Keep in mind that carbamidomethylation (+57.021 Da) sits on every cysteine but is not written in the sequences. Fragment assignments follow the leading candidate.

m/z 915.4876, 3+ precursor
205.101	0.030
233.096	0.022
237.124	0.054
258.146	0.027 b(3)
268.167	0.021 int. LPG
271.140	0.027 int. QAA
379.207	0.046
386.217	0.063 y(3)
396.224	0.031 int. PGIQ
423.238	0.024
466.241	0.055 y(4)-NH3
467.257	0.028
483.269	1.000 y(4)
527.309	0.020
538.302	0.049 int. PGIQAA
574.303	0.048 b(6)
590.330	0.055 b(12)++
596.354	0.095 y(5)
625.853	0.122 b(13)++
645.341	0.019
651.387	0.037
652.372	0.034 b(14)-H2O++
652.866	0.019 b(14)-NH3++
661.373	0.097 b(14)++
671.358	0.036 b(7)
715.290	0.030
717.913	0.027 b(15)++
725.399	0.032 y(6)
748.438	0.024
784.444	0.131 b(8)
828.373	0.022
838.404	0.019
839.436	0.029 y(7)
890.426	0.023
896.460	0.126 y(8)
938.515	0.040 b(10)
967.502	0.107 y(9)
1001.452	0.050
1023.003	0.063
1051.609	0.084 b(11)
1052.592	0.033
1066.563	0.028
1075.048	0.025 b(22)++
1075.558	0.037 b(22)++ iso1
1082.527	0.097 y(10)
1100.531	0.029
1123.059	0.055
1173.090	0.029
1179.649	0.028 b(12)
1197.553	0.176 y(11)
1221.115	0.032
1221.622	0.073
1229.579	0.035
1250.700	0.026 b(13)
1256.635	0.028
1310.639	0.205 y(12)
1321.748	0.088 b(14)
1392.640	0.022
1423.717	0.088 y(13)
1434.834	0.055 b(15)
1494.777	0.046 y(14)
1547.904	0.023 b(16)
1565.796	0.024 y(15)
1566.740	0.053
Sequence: LGSMGKPLPGIQAAIIDDAGNELPPNR
Conf.: 99%
Mods: none
Error: +3.0 ppm
Bonds covered: 19 of 26
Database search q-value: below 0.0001
Precursor neutral mass: 2743.441 Da

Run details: Sample origin: Staphylococcus aureus. Recorded for this sample: material: cytoplasmic proteins; method: label-free nanoLC-MS/MS. Digestion was done with trypsin.